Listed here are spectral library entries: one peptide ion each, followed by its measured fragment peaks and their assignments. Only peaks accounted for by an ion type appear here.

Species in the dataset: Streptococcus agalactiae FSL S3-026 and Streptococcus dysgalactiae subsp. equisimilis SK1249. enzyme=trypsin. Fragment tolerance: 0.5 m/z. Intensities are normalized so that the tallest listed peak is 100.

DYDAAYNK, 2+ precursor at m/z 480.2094
<peaks>
251.07 | 41.6 (a2)
279.07 | 43.1 (b2)
376.15 | 3.3 (b3-H2O)
394.12 | 26.4 (b3)
395.12 | 6.1 (b3 M+1)
424.21 | 22.5 (y3)
425.15 | 5.3 (y3 M+1)
465.08 | 25.5 (b4)
466.08 | 11.0 (b4 M+1)
471.33 | 63.6 (precursor-H2O++)
495.28 | 21.4 (y4)
496.30 | 6.0 (y4 M+1)
518.16 | 3.1 (b5-H2O)
536.21 | 22.3 (b5)
537.27 | 5.0 (b5 M+1)
566.31 | 26.8 (y5)
567.29 | 8.6 (y5 M+1)
681.35 | 100.0 (y6)
682.35 | 39.6 (y6 M+1)
699.28 | 9.1 (b6)
700.29 | 3.7 (b6 M+1)
813.40 | 3.3 (b7)
</peaks>
Chance of being right: 99%

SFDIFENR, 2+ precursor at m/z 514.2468
<peaks>
207.09 | 32.7 (a2)
235.07 | 23.4 (b2)
289.16 | 12.5 (y2)
350.19 | 25.6 (b3)
351.15 | 5.3 (b3 M+1)
418.26 | 37.7 (y3)
419.27 | 9.6 (y3 M+1)
463.24 | 60.6 (b4)
464.26 | 17.6 (b4 M+1)
505.57 | 45.3 (precursor-H2O++)
565.34 | 100.0 (y4)
566.35 | 31.2 (y4 M+1)
610.31 | 18.4 (b5)
611.35 | 7.2 (b5 M+1)
678.40 | 26.7 (y5)
679.45 | 7.9 (y5 M+1)
721.39 | 4.2 (b6-H2O)
739.42 | 10.5 (b6)
793.45 | 86.6 (y6)
794.49 | 39.3 (y6 M+1)
</peaks>
Chance of being right: 99%